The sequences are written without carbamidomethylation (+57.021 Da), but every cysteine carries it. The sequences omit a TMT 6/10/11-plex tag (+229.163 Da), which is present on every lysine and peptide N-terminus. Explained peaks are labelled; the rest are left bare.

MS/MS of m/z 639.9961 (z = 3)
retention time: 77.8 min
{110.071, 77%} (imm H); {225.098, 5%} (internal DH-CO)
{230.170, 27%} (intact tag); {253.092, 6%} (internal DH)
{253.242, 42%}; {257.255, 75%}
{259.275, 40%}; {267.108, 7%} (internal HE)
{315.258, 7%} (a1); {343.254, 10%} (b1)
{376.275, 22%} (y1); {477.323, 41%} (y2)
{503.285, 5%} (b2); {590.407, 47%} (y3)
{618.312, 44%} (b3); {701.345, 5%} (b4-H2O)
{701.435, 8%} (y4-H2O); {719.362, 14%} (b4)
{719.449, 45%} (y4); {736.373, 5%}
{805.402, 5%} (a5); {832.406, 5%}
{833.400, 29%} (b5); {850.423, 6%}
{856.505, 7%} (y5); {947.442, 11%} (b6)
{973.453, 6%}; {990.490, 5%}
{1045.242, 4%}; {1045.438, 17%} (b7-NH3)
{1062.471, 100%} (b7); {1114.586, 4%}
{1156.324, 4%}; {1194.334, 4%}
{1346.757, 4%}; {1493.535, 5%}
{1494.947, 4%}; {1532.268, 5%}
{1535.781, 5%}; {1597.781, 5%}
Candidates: {"LCDTNNDHELTK": "confident"}
Modified residues: only the fixed ones | Elemental formula: C74[13C]8H134N20[15N]2O28S | Calculated mass: 1916.9668 Da | Explained intensity: 70% | Bonds covered: 11 of 11 | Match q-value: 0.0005 | Protein: Fibrinogen C-terminal domain-containing protein (MGAL_10B072322, A0A8B6CPQ5) | Order not fixed by the main ion series: none

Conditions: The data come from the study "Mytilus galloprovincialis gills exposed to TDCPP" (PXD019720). Origin (species): Mytilus galloprovincialis. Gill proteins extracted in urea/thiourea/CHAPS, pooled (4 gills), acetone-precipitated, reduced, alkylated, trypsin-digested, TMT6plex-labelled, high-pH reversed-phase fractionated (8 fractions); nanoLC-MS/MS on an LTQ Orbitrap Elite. Recorded for this sample: run type: fraction series; material: gills; mixed conditions: control, solvent control (acetone) and TDCPP 10 µg/L at 7 and 28 days; extract: high pH reversed-phase peptide fraction; fraction: fraction 3. The enzyme used for digestion was trypsin. The data come from LTQ Orbitrap Elite.